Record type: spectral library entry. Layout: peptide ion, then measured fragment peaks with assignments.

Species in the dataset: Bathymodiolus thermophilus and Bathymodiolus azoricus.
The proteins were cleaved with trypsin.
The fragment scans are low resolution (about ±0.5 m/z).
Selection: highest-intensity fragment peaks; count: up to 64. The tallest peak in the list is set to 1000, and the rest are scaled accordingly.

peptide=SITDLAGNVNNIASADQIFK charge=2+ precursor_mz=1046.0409
- 399.40 [156] = b4-18
- 512.42 [594] = b5-18
- 536.39 [141]
- 554.28 [172] = y10^2
- 583.42 [203] = b6-18
- 601.62 [312] = b6
- 650.35 [828] = y5
- 651.32 [141] = y5 13C
- 674.57 [281]
- 790.54 [141] = y7-18
- 808.62 [406] = y7
- 817.65 [250]
- 828.95 [312]
- 871.48 [531] = b9
- 872.40 [375] = b9 13C
- 879.59 [812] = y8
- 880.46 [172] = y8 13C
- 886.00 [203]
- 923.95 [250]
- 931.38 [266]
- 932.54 [406]
- 938.58 [484]
- 946.29 [953] = y18^2
- 950.43 [297]
- 955.04 [172]
- 966.57 [375]
- 981.04 [234]
- 987.60 [172]
- 992.69 [219] = y9
- 1002.44 [516] = y19^2
- 1024.74 [625]
- 1027.60 [250]
- 1029.04 [250]
- 1037.15 [297] = precursor-18^2
- 1074.76 [219]
- 1106.67 [234] = y10
- 1112.65 [156]
- 1142.74 [141]
- 1169.31 [469]
- 1178.80 [312]
- 1212.74 [141] = b12
- 1220.69 [609] = y11
- 1221.70 [359] = y11 13C
- 1266.70 [609]
- 1283.82 [156] = b13
- 1308.91 [156]
- 1320.33 [547]
- 1367.65 [156]
- 1370.59 [250] = b14
- 1399.82 [156]
- 1424.90 [219] = b15-17
- 1433.92 [250] = y13
- 1441.66 [156] = b15
- 1490.74 [1000] = y14
- 1491.81 [453] = y14 13C
- 1539.50 [281]
- 1557.16 [156]
- 1561.95 [344] = y15
- 1562.83 [141] = y15 13C
- 1669.17 [344]
- 1780.94 [422]
- 1781.93 [141]
- 1798.00 [141] = b18
- 1798.62 [141]
Match probability: 99%

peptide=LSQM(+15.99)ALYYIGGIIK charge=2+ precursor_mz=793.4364
- 430.53 [137]
- 444.23 [160]
- 487.30 [490] = y5
- 539.13 [125]
- 600.43 [230] = y6
- 606.50 [169]
- 624.61 [132]
- 629.64 [123] = y11^2
- 642.46 [278]
- 655.62 [135]
- 660.34 [323] = b6
- 661.53 [139] = b6 13C
- 679.44 [123]
- 684.64 [824]
- 693.65 [241] = y12^2
- 706.48 [162]
- 741.91 [118]
- 743.77 [141]
- 749.25 [114]
- 752.79 [141]
- 756.70 [137]
- 760.62 [148]
- 762.13 [278]
- 763.42 [531] = y7
- 764.60 [385]
- 771.58 [172]
- 772.67 [167]
- 775.26 [473]
- 776.34 [490]
- 780.67 [190]
- 782.05 [148]
- 783.74 [200]
- 784.66 [647] = precursor-18^2
- 823.50 [169] = b7
- 900.50 [297]
- 903.01 [137]
- 908.80 [111]
- 911.74 [220]
- 923.19 [137]
- 926.47 [1000] = y8
- 927.60 [501] = y8 13C
- 933.71 [271]
- 951.00 [151]
- 959.83 [181]
- 968.23 [325]
- 974.60 [155]
- 996.19 [162]
- 1006.17 [139]
- 1014.88 [114]
- 1039.65 [524] = y9
- 1040.58 [315] = y9 13C
- 1050.51 [151]
- 1056.49 [111]
- 1059.33 [849]
- 1060.16 [455]
- 1061.57 [153]
- 1067.18 [121]
- 1099.60 [160] = b9
- 1110.62 [346] = y10
- 1111.77 [323]
- 1156.56 [151] = b10
- 1257.78 [371] = y11
- 1258.78 [181] = y11 13C
- 1326.87 [111]
Match probability: 99%

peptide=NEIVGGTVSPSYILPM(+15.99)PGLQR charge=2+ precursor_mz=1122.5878
- 357.35 [59] = b3
- 570.38 [202] = b6 or y5
- 571.39 [69]
- 734.37 [53]
- 735.53 [111]
- 750.53 [203]
- 752.53 [181] = b8-18
- 753.56 [51]
- 770.41 [61] = b8
- 814.47 [1000] = y7
- 815.56 [330] = y7 13C
- 816.37 [73]
- 822.50 [51]
- 839.43 [102] = b9-18
- 840.51 [179] = b9-17
- 841.63 [73] = b9-17 13C
- 857.45 [87] = b9
- 858.49 [51] = b9 13C
- 863.64 [56]
- 927.57 [524] = y8
- 928.54 [302] = y8 13C
- 944.65 [76] = y18^2
- 992.17 [63] = y19-18^2
- 1001.22 [62] = y19^2
- 1040.57 [102] = y9
- 1074.42 [86]
- 1082.35 [98]
- 1090.58 [145]
- 1105.03 [115]
- 1186.63 [52]
- 1203.70 [59] = y10
- 1204.70 [81] = b12
- 1205.84 [79]
- 1281.70 [61]
- 1299.69 [110] = b13-18
- 1300.67 [147] = b13-17
- 1309.25 [76]
- 1317.73 [229] = b13
- 1318.75 [172] = b13 13C
- 1387.81 [564] = y12
- 1388.79 [433] = y12 13C
- 1389.92 [170]
- 1396.08 [72]
- 1408.83 [104]
- 1409.93 [79]
- 1410.89 [52]
- 1412.13 [75]
- 1412.85 [274] = b14-18
- 1413.80 [154]
- 1414.86 [99]
- 1431.03 [319]
- 1431.90 [214]
- 1432.86 [55]
- 1438.95 [65]
- 1474.79 [516] = y13
- 1475.83 [417] = y13 13C
- 1476.93 [232]
- 1573.94 [96] = y14
- 1574.97 [51] = y14 13C
- 1675.01 [205] = y15
- 1676.09 [92] = y15 13C
- 1789.03 [116] = y17
- 1790.05 [63] = y17 13C
- 1791.28 [54]
Match probability: 99%

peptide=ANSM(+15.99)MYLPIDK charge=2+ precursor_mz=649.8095
- 262.19 [100] = y2
- 403.47 [42]
- 461.17 [33]
- 472.34 [1000] = y4
- 473.34 [138] = y4 13C
- 514.01 [74]
- 516.28 [32]
- 534.01 [51]
- 548.92 [938]
- 549.76 [422]
- 551.14 [56] = b5
- 557.39 [304] = y9^2
- 561.58 [51]
- 564.11 [36]
- 578.02 [36]
- 579.20 [50]
- 585.38 [265] = y5
- 586.38 [86] = y5 13C
- 589.29 [40]
- 600.46 [33]
- 609.11 [45]
- 614.51 [43] = y10^2
- 618.02 [203]
- 623.65 [108]
- 631.46 [84]
- 632.45 [315]
- 633.34 [84]
- 637.30 [63]
- 640.16 [163]
- 641.04 [883] = precursor-18^2
- 641.91 [105]
- 686.30 [38] = a6
- 695.97 [57]
- 697.22 [116] = b6-17
- 698.17 [45] = b6-17 13C
- 714.36 [117] = b6
- 715.22 [41] = b6 13C
- 720.45 [42]
- 748.45 [245] = y6
- 749.44 [74] = y6 13C
- 792.45 [58]
- 809.48 [148] = b7-18
- 810.35 [386] = b7-17
- 811.50 [130] = b7-17 13C
- 827.34 [302] = b7
- 828.44 [59] = b7 13C
- 867.90 [73]
- 879.49 [172] = y7
- 880.40 [81] = y7 13C
- 901.05 [41]
- 906.53 [52] = b8-18
- 907.52 [39]
- 1026.41 [67]
- 1027.49 [43]
- 1028.53 [33]
- 1037.45 [76] = b9
- 1038.51 [33] = b9 13C
- 1084.58 [56]
- 1085.48 [43]
- 1096.47 [79] = y9-17
- 1113.58 [121] = y9
- 1114.61 [75] = y9 13C
- 1151.80 [36]
- 1152.65 [52] = b10
Match probability: 98%